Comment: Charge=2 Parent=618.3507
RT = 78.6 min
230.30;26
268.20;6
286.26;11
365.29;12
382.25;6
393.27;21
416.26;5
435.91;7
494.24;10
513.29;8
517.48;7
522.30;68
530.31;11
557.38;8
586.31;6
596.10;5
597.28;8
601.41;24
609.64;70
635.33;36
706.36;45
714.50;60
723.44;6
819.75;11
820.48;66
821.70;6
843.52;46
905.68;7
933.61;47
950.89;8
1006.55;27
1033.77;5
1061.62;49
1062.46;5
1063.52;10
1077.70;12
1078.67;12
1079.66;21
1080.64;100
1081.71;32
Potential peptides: {"(tmt)-YELANLQR": "99%"}
PTMs: a TMT 6/10/11-plex tag on the N-terminus; Formula: C52[13C]4H91N14[15N]O16; Calculated monoisotopic mass: 1234.6873 Da; Explained intensity: 65%; Bond coverage: 7 of 7; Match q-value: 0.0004; From protein: 26S proteasome regulatory subunit 6B (PAPYR_3139, A0ABQ8UPX1); Position in protein: 1962-1969; Precursor neutral mass: 1234.687 Da
Annotated peaks: y2-NH3 = 286.26, a1 = 365.29, b1 = 393.27, y3 = 416.26, a2 = 494.24, y4-NH3 = 513.29, b2 = 522.30, y4 = 530.31, y5 = 601.41, p-H2O++ = 609.64, b3 = 635.33, b4 = 706.36, y6 = 714.50, b5 = 820.48, y7 = 843.52, a6 = 905.68, b6 = 933.61, a7 = 1033.77, b7 = 1061.62, b7 isotope = 1062.46

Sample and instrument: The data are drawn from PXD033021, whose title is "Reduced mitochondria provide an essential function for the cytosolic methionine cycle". The sample was obtained from Paratrimastix pyriformis. Conditions of this sample: material: cells; tmt channels: differential centrifugation subcellular fractions (LOPIT). The peptides result from digestion with trypsin. Mass spectrometer Orbitrap Fusion, fragmentation CID. The fragment scans are low resolution (about ±0.5 m/z).